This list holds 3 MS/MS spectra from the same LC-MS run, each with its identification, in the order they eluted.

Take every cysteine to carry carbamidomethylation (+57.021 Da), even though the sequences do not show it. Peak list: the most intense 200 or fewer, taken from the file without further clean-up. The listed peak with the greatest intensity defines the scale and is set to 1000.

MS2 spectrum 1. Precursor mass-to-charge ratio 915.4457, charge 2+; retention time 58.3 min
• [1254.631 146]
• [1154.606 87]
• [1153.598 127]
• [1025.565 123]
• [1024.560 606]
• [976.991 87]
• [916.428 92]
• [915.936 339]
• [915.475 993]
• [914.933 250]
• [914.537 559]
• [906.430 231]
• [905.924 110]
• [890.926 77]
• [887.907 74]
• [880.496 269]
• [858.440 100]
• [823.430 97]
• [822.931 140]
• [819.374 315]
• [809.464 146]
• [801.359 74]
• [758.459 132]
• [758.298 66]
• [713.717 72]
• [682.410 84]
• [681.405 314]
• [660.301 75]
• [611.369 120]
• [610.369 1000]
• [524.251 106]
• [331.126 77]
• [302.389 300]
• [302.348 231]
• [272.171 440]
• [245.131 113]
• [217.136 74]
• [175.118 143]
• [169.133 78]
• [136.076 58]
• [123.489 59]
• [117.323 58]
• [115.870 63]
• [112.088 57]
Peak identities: y1 +R = 175.118, y2 +P = 272.171, y5 +PQL = 610.369, y6 +A = 681.405, y7 +Q = 809.464, y8 +A = 880.496, y10 +GS = 1024.560, y11 +E = 1153.598, y12 +T = 1254.631, b2 +LM = 245.131, a2 = 217.136, precursor-NH3++ = 906.430, int SEN = 331.126, immonium R-NH3 = 112.088, y5 isotope = 611.369, y6 isotope = 682.410, y10 isotope = 1025.565, y11 isotope = 1154.606
Likeliest peptide: LMSENTEGSAQAPQLPR as its M+1 isotope (prob. 90%)
PTMs: none | Molecular formula: C75H125N23O28S | Order not shown by the fragments: L1-M2, S3-N5, G8-S9, P13-L15

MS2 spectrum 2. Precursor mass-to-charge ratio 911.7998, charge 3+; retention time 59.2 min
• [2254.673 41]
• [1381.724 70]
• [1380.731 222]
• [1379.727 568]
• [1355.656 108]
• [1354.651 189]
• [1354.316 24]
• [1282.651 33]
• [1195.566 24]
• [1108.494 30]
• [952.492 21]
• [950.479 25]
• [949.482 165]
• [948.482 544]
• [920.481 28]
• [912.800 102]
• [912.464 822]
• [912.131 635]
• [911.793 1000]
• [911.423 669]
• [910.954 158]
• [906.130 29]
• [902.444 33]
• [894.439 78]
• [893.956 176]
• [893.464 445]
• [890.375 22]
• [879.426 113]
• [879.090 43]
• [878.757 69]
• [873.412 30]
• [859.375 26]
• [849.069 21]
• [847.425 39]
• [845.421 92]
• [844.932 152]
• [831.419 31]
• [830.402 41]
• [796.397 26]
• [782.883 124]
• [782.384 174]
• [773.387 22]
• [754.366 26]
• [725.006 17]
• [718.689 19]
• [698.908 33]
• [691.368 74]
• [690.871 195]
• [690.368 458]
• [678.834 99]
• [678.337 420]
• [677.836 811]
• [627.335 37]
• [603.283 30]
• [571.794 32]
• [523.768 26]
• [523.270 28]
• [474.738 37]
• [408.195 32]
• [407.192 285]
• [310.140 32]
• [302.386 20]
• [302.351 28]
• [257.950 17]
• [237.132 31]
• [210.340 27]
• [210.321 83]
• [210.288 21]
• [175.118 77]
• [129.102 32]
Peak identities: y1 +R = 175.118, y6 = 603.283, y8 +AV = 773.387, y9 +G = 830.402, y13 = 1282.651, y14 +P = 1379.727, y14++ = 690.368, y16++ +PD = 796.397, y17++ +P = 844.932, y18++ +P = 893.464, b2 +VH = 237.132, b5 +YAR = 627.335, b8 +PSH = 948.482, b8++ = 474.738, b9++ +P = 523.270, b10++ +P = 571.794, b12 +PD = 1354.651, b12++ = 677.836, b15++ +PPI = 831.419, b17++ +LE = 952.492, y9-NH3++ = 407.192, a8 = 920.481, precursor-NH3+++ = 906.130, precursor+++ = 911.793, int PPD = 310.140, b9++ isotope = 523.768, b12++ isotope = 678.337, b12++ 2nd isotope = 678.834, y14++ isotope = 690.871, y14++ 2nd isotope = 691.368, precursor+++ isotope = 912.131, precursor+++ 2nd isotope = 912.464, precursor+++ 3rd isotope = 912.800, b8 isotope = 949.482, b8 2nd isotope = 950.479, b12 isotope = 1355.656, y14 isotope = 1380.731, y14 2nd isotope = 1381.724
Likeliest peptide: VHYARPSHPPPDPPILEGAVGGNEAR (prob. 90%)
PTMs: none | Molecular formula: C121H185N37O36 | Order not shown by the fragments: V1-H2, Y3-R5, P6-H8, P11-D12, P14-I15, L16-E17, A19-V20, G21-A25

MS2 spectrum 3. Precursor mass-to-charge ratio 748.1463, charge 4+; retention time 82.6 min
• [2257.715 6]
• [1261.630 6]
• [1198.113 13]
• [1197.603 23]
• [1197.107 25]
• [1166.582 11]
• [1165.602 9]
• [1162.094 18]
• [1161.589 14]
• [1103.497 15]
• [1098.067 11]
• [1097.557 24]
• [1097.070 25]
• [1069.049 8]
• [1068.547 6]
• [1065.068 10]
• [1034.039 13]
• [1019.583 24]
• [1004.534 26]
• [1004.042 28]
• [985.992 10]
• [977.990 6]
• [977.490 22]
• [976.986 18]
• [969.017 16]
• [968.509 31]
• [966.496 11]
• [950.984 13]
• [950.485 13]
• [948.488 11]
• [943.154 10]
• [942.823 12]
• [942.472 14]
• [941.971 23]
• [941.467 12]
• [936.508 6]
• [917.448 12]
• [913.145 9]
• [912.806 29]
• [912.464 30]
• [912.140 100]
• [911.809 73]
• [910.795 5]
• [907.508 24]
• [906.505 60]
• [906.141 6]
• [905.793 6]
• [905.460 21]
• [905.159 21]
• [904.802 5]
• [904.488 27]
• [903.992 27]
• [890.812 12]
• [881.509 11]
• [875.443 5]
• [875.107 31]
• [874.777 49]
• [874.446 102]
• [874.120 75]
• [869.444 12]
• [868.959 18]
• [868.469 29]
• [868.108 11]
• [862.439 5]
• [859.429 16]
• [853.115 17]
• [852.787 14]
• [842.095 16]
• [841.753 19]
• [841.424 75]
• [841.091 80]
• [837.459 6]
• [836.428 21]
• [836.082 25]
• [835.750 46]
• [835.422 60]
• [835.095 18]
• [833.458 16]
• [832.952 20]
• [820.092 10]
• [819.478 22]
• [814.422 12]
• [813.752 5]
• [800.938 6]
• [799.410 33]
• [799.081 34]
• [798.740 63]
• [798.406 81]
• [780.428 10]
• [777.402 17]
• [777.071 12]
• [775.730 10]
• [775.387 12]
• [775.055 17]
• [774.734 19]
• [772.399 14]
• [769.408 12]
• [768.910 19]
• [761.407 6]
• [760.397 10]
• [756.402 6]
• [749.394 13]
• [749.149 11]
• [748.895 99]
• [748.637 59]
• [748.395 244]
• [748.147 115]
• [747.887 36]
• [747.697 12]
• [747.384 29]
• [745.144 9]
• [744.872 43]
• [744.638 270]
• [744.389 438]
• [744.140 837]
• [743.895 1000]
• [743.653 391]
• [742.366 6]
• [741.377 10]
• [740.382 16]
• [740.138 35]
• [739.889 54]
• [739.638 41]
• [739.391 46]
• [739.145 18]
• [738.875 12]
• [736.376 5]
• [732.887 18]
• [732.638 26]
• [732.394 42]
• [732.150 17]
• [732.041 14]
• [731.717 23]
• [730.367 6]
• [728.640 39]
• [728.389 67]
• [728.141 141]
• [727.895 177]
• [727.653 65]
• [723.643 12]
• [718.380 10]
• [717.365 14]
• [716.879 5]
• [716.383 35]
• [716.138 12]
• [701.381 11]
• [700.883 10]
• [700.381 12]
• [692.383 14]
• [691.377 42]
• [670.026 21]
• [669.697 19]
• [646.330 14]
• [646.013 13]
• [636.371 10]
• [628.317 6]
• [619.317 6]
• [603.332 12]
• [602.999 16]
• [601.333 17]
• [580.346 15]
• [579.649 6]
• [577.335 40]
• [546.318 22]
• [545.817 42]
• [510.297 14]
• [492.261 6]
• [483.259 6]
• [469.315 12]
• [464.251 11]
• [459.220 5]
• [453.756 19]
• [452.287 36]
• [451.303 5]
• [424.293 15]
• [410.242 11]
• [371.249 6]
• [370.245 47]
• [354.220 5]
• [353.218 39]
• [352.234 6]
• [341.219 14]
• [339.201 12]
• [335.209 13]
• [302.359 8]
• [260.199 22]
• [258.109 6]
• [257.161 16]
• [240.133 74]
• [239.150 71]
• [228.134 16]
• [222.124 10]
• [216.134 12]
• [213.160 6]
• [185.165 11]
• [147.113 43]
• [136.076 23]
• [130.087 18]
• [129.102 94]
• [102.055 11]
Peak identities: y1 +K = 147.113, y2 +I = 260.199, y5 +PGY = 577.335, y6 +N = 691.377, y7 +K = 819.478, y7++ = 410.242, y8 +S = 906.505, y8++ = 453.756, y9 +L = 1019.583, y9++ = 510.297, y10++ +A = 545.817, y14++ = 768.910, y15++ +K = 832.952, y16++ +A = 868.469, y17++ +A = 903.992, y17+++ = 602.999, y18++ +E = 968.509, y18+++ = 646.013, y19++ +A = 1004.042, y19+++ = 669.697, y20++ +E = 1068.547, y21++ +G = 1097.070, y21+++ = 731.717, y22++ +E = 1161.589, y22+++ = 774.734, y23++ +A = 1197.107, y23+++ = 798.406, y24+++ +Q = 841.091, y25+++ +V = 874.120, y26+++ +I = 911.809, y27++++ +K = 716.138, b2 +QK = 257.161, b3 +I = 370.245, b4 +V = 469.315, b9++ = 492.261, b18++ = 950.485, b19++ +A = 985.992, b26+++ = 910.795, b27+++ +I = 948.488, y1-H2O = 129.102, y1-NH3 = 130.087, y11-H2O++ = 601.333, y14-NH3++ = 760.397, y21-CH4SO++ = 1065.068, b2-H2O = 239.150, b2-NH3 = 240.133, b3-H2O = 352.234, b3-NH3 = 353.218, b4-H2O = 451.303, b4-NH3 = 452.287, b5-NH3 = 580.346, b7-NH3 = 780.428, b8-NH3 = 837.459, b9-NH3 = 966.496, b9-H2O++ = 483.259, b11-H2O = 1165.602, b11-NH3 = 1166.582, b12-NH3++ = 619.317, b14-H2O++ = 718.380, b18-H2O++ = 941.467, b18-NH3++ = 941.971, b19-H2O++ = 976.986, b20-NH3++ = 1034.039, precursor-CH4SO++++ = 732.150, precursor-H2O++++ = 743.653, precursor-NH3++++ = 743.895, precursor++++ = 748.147, int IV-CO = 185.165, int IV = 213.160, int SK = 216.134, int VQ = 228.134, int AEG = 258.109, int IVQ = 341.219, immonium E = 102.055, immonium Y = 136.076, b3-NH3 isotope = 354.220, b3 isotope = 371.249, y10++ isotope = 546.318, y17+++ isotope = 603.332, y19+++ isotope = 670.026, y6 isotope = 692.383, y27++++ isotope = 716.383, precursor-CH4SO++++ isotope = 732.394, precursor-NH3++++ isotope = 744.140, precursor-NH3++++ 2nd isotope = 744.389, precursor-NH3++++ 3rd isotope = 744.638, precursor++++ isotope = 748.395, y14++ isotope = 769.408, y23+++ isotope = 798.740, y23+++ 2nd isotope = 799.081, y23+++ 3rd isotope = 799.410, y15++ isotope = 833.458, y24+++ isotope = 841.424, y24+++ 2nd isotope = 841.753, y25+++ isotope = 874.446, y25+++ 2nd isotope = 874.777, y25+++ 3rd isotope = 875.107, y17++ isotope = 904.488, y8 isotope = 907.508, y26+++ isotope = 912.140, b18-NH3++ isotope = 942.472, b18++ isotope = 950.984, y18++ isotope = 969.017, b19-H2O++ isotope = 977.490, b19-H2O++ 2nd isotope = 977.990, y20++ isotope = 1069.049, y22++ isotope = 1162.094, y23++ isotope = 1197.603, y23++ 2nd isotope = 1198.113
Likeliest peptide: QKIVQAEGEAEAAKM[+15.9949]LGEALSKNPGYIK (prob. 99%)
PTMs: oxidation on M15 | Molecular formula: C130H217N35O43S | Order not shown by the fragments: M15-E18, P24-Y26

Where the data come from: organism=Homo sapiens. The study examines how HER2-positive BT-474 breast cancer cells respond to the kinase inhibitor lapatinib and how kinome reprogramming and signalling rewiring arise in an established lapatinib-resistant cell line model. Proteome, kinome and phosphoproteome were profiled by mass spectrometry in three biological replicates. Sample conditions: material: cultured breast cancer cells. The digest was prepared with trypsin. How were the ions fragmented? By HCD.